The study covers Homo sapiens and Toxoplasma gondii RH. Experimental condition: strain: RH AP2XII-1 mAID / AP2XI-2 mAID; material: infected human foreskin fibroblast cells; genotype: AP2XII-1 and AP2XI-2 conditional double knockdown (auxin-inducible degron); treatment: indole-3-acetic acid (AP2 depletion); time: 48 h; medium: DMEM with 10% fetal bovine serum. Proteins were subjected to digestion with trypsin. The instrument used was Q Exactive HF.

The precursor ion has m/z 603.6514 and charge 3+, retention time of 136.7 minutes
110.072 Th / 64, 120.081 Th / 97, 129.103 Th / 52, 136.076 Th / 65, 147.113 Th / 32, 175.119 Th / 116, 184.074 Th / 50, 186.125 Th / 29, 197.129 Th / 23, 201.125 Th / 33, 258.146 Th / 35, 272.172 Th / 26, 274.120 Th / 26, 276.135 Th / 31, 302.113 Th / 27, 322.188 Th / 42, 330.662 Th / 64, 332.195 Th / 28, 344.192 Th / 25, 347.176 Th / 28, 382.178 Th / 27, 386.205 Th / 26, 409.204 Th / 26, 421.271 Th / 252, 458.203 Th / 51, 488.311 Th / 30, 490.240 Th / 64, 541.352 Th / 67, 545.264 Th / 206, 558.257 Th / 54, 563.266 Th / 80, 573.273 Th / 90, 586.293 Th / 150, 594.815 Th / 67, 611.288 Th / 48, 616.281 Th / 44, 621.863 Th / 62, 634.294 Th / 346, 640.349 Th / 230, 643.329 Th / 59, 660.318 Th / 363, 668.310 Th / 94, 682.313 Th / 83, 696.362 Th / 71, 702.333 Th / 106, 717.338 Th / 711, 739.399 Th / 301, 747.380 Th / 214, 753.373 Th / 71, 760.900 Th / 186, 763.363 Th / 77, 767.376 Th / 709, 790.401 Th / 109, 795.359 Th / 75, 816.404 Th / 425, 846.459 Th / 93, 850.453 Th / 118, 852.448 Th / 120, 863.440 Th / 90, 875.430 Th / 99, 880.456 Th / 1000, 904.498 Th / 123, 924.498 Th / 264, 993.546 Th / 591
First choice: KGFYDGVLLVGPC[+57.0215]AGQK
Match confidence: 0.99
Formula: C82H129N21O23S | Calculated monoisotopic mass: 1807.9291 Da | Precursor error: +1.8 ppm | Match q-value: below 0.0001
What each peak is:
120.08  imm F
129.10  y1-H2O
136.08  imm Y
147.11  y1
186.13  b2
258.15  y2-NH3
330.66  y6++
332.20  y3
386.21  y4-NH3
563.27  y5
611.29  b5
660.32  y6
668.31  b6
717.34  y7
767.38  b7
816.40  y8
863.44  b8-NH3
880.46  b8
993.55  b9